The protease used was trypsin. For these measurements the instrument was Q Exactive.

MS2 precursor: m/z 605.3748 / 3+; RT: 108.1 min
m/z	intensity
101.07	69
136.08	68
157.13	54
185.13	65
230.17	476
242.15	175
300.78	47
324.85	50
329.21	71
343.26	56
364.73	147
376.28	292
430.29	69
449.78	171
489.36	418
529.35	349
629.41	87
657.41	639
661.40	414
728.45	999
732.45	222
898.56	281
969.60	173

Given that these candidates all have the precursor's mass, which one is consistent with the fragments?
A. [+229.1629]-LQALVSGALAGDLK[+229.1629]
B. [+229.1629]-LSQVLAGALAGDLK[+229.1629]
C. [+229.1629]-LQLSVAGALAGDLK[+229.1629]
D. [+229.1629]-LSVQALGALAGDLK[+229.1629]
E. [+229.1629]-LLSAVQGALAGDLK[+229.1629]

It's D: [+229.1629]-LSVQALGALAGDLK[+229.1629]. The matched b and y ions number 7 for A, 9 for B, 7 for C, 11 for D and 7 for E.

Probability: 99%
Interpreted peaks: 728.45 [b5]; 657.41 [b4]; 230.17 [tag ion]; 489.36 [y2]; 661.40 [y4]; 529.35 [b3]; 376.28 [y1]; 898.56 [b7]; 732.45 [y5]; 242.15 [int. ALG]; 969.60 [b8]; 449.78 [y7-H2O++]; 629.41 [a4]; 101.07 [Imm-Q]; 430.29 [b2]; 185.13 [int. AL]; 343.26 [b1]; 157.13 [int. AL-CO]